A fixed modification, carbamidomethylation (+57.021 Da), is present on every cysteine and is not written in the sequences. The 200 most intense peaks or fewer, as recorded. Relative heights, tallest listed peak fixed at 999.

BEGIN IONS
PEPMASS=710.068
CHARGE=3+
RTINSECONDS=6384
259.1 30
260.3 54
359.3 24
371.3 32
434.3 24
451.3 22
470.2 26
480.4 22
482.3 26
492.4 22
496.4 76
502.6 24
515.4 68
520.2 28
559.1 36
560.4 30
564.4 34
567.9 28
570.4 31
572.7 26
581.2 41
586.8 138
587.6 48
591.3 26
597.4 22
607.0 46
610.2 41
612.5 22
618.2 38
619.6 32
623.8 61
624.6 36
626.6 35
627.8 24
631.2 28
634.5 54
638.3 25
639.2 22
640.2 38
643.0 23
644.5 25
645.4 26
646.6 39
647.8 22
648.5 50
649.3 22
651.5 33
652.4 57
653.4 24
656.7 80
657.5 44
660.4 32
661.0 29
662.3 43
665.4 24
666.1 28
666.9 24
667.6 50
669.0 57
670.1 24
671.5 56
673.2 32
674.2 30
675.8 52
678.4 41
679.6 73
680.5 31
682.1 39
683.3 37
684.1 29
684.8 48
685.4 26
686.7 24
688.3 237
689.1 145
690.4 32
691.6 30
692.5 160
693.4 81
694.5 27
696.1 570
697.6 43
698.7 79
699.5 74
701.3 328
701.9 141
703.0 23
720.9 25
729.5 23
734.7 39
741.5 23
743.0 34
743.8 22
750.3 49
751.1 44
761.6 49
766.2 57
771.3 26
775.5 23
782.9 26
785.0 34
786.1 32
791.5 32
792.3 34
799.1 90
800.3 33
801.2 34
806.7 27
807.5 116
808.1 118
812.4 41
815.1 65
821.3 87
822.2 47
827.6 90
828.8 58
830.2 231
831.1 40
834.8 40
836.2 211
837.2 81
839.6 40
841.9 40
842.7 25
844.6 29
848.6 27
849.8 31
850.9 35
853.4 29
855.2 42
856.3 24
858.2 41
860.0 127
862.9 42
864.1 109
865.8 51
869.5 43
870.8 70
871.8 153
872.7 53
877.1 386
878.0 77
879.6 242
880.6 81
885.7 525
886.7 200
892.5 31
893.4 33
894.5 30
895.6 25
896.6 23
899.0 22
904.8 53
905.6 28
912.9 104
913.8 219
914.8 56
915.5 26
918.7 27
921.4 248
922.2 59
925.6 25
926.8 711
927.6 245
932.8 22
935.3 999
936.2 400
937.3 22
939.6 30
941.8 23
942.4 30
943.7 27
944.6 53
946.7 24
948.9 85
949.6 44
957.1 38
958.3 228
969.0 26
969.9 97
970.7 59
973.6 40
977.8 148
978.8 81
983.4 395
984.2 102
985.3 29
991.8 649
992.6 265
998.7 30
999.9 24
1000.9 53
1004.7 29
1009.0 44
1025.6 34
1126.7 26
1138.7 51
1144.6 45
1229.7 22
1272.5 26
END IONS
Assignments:
y2 +IK	260.3
y3 +V	359.3
y5 +GV	515.4
y6 +E	644.5
y7 +F	791.5
y15^2+	879.6
y15^3+	586.8
b3 +(+43.01)-VVE	371.3
b8	983.4
b13^2+	807.5
b14^2+ +G	836.2
b15^2+ +V	885.7
b16^2+ +V	935.3
b17^2+ +I	991.8
b8 M+1	984.2
Ranked matches:
- (+43.01)-VVEGNRERIQIFEGVVIK, strong, 85%
Mods: carbamylation on the N-terminus
Chemical formula: C94H158N28O28
Cleavages seen: 9 of 17
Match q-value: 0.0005
Source protein: Large ribosomal subunit protein bL19 (rplS, O31742)
Observed mass: 2127.182 Da
Stretches of unproven order: V1-E3, G4-R8, I9-I11

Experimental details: Origin (species): Bacillus subtilis subsp. subtilis str. 168. Experimental condition: strain: 168 trp+; material: cells; extract: Lys-C digest; method: LTQ Orbitrap Elite, CID. Fragmentation used: CID. Fragment m/z values are accurate only to about 0.5.